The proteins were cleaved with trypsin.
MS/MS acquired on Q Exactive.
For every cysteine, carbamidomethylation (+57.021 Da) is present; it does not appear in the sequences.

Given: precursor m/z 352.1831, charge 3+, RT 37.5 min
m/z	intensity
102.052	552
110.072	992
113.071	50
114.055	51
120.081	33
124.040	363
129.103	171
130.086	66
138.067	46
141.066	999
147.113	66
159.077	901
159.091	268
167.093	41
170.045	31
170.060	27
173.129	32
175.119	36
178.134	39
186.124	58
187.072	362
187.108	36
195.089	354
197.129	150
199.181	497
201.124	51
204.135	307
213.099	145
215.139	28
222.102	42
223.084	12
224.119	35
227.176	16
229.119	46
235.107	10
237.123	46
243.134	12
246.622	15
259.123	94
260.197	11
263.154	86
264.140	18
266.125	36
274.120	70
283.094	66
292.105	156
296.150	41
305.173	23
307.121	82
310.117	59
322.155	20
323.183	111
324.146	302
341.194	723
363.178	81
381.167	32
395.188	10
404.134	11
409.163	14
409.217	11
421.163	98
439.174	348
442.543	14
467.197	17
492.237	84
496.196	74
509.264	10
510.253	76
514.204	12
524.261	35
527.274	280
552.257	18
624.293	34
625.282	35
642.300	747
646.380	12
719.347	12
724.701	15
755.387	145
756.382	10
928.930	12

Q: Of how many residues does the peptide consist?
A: The peptide has 9 residues.

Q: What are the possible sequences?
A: GELIDWHGK [0.99]

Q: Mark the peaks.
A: 110.072 = imm(H); 159.077 = a2; 642.300 = y5; 341.194 = y3; 199.181 = internal LI-CO; 187.072 = b2; 195.089 = internal HG; 439.174 = internal DWH; 204.135 = y2; 324.146 = internal WH; 527.274 = y4; 159.091 = imm(W); 129.103 = y1-H2O; 755.387 = y6; 323.183 = y3-H2O; 510.253 = b5-H2O; 496.196 = internal DWHG; 147.113 = y1; 130.086 = y1-NH3; 186.124 = y2-H2O; 201.124 = internal ID-CO; 229.119 = internal ID; 167.093 = internal HG-CO; 296.150 = internal WH-CO; 187.108 = y2-NH3; 624.293 = y5-H2O; 381.167 = internal WHG; 215.139 = internal EL-CO; 552.257 = internal IDWH; 264.140 = y4++; 227.176 = internal LI; 243.134 = internal EL; 509.264 = y4-H2O

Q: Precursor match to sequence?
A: Error in ppm: +3.0 (calculated m/z 352.1821).

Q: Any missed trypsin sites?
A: It has none.

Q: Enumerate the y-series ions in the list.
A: y1, y2, y3, y4, y5 and y6.